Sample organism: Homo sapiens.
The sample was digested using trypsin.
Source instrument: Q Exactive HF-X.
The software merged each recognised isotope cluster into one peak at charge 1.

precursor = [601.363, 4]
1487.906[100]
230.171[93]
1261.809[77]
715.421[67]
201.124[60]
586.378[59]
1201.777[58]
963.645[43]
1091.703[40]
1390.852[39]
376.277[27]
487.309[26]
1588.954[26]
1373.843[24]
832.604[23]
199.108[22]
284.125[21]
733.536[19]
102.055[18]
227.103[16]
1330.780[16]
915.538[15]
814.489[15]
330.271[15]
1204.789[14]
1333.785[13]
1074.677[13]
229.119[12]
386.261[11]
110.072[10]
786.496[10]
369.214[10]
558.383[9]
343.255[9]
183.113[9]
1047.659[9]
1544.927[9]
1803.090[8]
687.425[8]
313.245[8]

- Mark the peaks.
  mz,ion
376.277,y1+ +K(tmt)
733.536,y2+ +K(tmt)
832.604,y3+ +V
963.645,y4+ +M
1091.703,y5+ +Q
1204.789,y6+ +L
1261.809,y7+ +G
1390.852,y8+ +E
1487.906,y9+ +P
1588.954,y10+ +T
229.119,b2+ +DL
586.378,b3+ +K(tmt)
715.421,b4+ +E
814.489,b5+ +V
915.538,b6+ +T
1074.677,y5-NH3+
201.124,a2+
558.383,a3+
687.425,a4+
786.496,a5+
199.108,int TP
227.103,int PE
284.125,int PEG
487.309,int K(tmt)E
102.055,imm E
230.171,whole tag

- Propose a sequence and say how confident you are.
  DLK(tmt)EVTPEGLQMVK(tmt)K(tmt) (confidence 0.99)